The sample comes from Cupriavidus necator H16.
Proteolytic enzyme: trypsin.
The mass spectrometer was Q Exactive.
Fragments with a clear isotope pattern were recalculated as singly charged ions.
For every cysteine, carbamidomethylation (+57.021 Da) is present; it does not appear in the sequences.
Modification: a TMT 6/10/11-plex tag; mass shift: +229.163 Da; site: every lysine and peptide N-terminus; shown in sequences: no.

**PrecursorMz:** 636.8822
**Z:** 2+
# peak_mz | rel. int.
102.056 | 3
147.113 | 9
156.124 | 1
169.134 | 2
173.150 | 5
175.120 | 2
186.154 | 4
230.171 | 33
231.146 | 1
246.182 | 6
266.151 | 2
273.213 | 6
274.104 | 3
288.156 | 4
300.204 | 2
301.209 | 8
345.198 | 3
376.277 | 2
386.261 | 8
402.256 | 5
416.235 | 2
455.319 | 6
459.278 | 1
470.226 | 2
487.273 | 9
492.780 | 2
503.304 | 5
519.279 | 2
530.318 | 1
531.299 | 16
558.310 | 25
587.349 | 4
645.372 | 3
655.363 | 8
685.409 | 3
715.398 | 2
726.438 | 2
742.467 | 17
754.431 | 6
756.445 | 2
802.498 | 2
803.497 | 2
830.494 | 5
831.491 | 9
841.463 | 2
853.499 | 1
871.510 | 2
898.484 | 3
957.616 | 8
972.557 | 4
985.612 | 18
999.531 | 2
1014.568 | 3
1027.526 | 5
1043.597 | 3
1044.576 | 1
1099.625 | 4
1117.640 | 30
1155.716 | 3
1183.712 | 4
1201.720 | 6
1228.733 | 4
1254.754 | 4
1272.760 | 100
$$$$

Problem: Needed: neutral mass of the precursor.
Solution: Taking the proton mass 1.00728 off the m/z and then multiplying by 2 gives 1271.750 Da.

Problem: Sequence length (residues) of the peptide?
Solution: Number of residues: 8.

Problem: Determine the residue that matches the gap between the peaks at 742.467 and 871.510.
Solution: The separation is 129.043, consistent with glutamate (E) at residue mass 129.043.

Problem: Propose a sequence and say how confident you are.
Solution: ATEPKPTA
Reliability: 98%
Competing matches: none in contention

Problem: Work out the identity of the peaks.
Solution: immonium E 102.06 | whole tag 230.17 | a1+ 273.21 | y3+ 288.16 | b1+ 301.21 | b2+ 402.26 | a3+ 503.30 | b3+ 531.30 | internal-TEPK 685.41 | y5+ 742.47 | y6-H2O+ 853.50 | y6+ 871.51 | a5+ 957.62 | y7+ 972.56 | b5+ 985.61 | a7+ 1155.72 | b7+ 1183.71 | p+ 1272.76

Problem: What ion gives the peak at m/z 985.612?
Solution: m/z 985.612: b5+, the first 5 residues (ATEPK), charge 1+.